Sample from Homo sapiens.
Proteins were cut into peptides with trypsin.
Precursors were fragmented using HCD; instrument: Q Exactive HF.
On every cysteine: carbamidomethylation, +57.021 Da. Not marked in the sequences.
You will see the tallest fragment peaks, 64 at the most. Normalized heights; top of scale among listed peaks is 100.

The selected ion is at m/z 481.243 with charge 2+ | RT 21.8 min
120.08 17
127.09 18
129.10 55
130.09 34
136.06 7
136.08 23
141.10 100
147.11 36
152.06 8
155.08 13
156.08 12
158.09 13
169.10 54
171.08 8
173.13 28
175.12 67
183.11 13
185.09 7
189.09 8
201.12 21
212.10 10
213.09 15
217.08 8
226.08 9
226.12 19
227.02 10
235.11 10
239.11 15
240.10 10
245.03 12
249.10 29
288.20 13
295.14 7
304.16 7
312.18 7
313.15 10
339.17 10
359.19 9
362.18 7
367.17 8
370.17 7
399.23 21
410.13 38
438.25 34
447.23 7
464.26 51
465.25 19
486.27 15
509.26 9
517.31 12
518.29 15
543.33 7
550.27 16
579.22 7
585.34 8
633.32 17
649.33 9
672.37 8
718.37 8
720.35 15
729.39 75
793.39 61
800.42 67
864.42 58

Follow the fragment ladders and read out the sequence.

The 2+ precursor at m/z 481.243 corresponds to a neutral mass of 960.471 Da.

y series, reading in from the C-terminus, initial value water plus a proton (19.018):
y1 175.12: +156.10 = R
y2 304.16: +129.04 = E
y4 550.27: +246.11 = a gap (could be M(+15.99) + V, in either order)
y5 649.33: +99.06 = V
y7 793.39: +144.06 = a gap (could be G + S, in either order)
y8 864.42: +71.03 = A
Between the last y ion and the whole peptide (MH+): 97.06 = P

b fragments, read from the N-terminus, starting with one proton (1.007):
b2 169.10: +168.09 = a gap (could be A + P, in either order)
b3 226.12: +57.02 = G
b4 313.15: +87.03 = S

The steps fix PAGSV(246.11 Da)ER, where a mass stands for residues that they leave open.

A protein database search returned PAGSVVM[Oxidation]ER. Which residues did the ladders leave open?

The gap of 246.11 is VM[Oxidation], calculated 246.104.
The peptide's calculated mass is 960.470 Da.

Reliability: 99%
Peak annotations: {"y(1)": 175.12, "y(2)": 304.16, "y(4)": 550.27, "y(5)": 649.33, "y(7)": 793.39, "y(8)": 864.42, "b(2)": 169.10, "b(3)": 226.12, "b(4)": 313.15, "y(1)-NH3": 158.09, "y(4)-CH4SO": 486.27, "y(5)-CH4SO": 585.34, "y(6)-CH4SO": 672.37, "y(7)-CH4SO": 729.39, "y(8)-CH4SO": 800.42, "b(4)-H2O": 295.14, "a(2)": 141.10}